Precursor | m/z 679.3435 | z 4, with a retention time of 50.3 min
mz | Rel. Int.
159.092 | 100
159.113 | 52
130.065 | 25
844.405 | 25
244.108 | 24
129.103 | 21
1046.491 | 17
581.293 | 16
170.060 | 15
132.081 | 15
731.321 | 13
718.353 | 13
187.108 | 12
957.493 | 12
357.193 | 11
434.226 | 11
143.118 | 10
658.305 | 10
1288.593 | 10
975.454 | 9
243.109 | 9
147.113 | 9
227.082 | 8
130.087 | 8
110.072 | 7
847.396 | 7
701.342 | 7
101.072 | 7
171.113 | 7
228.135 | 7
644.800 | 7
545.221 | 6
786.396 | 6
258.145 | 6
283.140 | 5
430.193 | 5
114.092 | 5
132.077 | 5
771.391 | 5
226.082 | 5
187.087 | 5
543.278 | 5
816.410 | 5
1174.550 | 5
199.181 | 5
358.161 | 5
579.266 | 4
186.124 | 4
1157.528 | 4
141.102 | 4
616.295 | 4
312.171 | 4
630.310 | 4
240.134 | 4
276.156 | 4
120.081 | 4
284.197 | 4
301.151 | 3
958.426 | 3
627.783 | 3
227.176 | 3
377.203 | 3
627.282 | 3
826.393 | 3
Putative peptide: SVDGKEDLIWGLLNQAQEHFGTEK (near certain, 99%)
Formula: C120H184N32O40
Monoisotopic mass: 2713.3348 Da
Explained intensity: 80%
Measured neutral mass: 2713.345 Da
Order not shown by the fragments: S1-V2, D3-E6, G11-L12
Peaks accounted for: Q immonium = 101.072 | H immonium = 110.072 | F immonium = 120.081 | y1-H2O = 129.103 | y1-NH3 = 130.087 | int GL-CO = 143.118 | y1 = 147.113 | W immonium = 159.092 | a2 = 159.113 | int GL = 171.113 | int GK = 186.124 | b2 = 187.108 | int LI-CO = 199.181 | int LI = 227.176 | int LN = 228.135 | int NQ = 243.109 | int WG = 244.108 | y2-H2O = 258.145 | y2 = 276.156 | y7+++ = 283.140 | int GLL = 284.197 | int DGK = 301.151 | int IWG = 357.193 | int EDL = 358.161 | y3 = 377.203 | int DGKE = 430.193 | y4 = 434.226 | y10-NH3++ = 579.266 | y5 = 581.293 | b6 = 616.295 | y11++ = 644.800 | y12++ = 701.342 | y6 = 718.353 | b7 = 731.321 | y14++ = 786.396 | a8 = 816.410 | b8-H2O = 826.393 | b8 = 844.405 | y7 = 847.396 | b9 = 957.493 | y8-NH3 = 958.426 | y8 = 975.454 | y9 = 1046.491 | y10-NH3 = 1157.528 | y10 = 1174.550 | y11 = 1288.593

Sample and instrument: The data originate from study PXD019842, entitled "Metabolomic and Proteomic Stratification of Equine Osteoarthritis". The sample material stems from Equus caballus. Synovial fluid from horses with varying osteoarthritis severity was analysed by label-free proteomics, both native and after ProteoMiner depletion. The study aims to find protein markers that stratify osteoarthritis severity. Recorded for this sample: material: synovial fluid; extract: native (no depletion). The digestion used trypsin. Measurements were performed with Q Exactive as the instrument.